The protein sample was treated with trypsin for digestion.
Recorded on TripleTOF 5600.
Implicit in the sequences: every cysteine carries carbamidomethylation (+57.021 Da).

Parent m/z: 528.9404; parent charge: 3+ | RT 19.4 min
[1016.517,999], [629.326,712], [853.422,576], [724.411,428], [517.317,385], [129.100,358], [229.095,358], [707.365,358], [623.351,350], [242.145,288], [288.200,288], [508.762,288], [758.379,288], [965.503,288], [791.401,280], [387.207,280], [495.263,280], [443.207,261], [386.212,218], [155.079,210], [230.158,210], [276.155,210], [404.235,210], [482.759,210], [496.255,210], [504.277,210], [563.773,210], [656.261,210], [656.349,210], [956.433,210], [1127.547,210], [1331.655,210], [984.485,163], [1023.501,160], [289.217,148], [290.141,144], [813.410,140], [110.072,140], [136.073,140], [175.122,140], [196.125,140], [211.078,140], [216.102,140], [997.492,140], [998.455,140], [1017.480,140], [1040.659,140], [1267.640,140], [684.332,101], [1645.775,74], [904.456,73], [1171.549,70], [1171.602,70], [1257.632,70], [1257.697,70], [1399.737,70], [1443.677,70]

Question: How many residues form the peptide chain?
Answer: Residues: 14.

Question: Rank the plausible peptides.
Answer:
1) NGGVLQYETKGQYK - almost certain

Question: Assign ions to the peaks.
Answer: Imm-Y (136.073), b3+ (229.095), y4+ (495.263), y8++ (508.762), y9-H2O++ (563.773), y5+ (623.351), y10++ (629.326), y12++ (707.365), y6+ (724.411), y8+ (1016.517), y9-NH3+ (1127.547), y10+ (1257.632)

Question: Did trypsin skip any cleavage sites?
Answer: It contains 1, located after K10.

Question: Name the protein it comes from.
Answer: Aerolysin-like protein (LOC122145570, A0A9Q9Y836), residues 286 to 299.

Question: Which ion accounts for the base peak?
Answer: The ion observed at m/z 1016.517 is y8+. It represents the last 8 residues (YETKGQYK), charge 1+.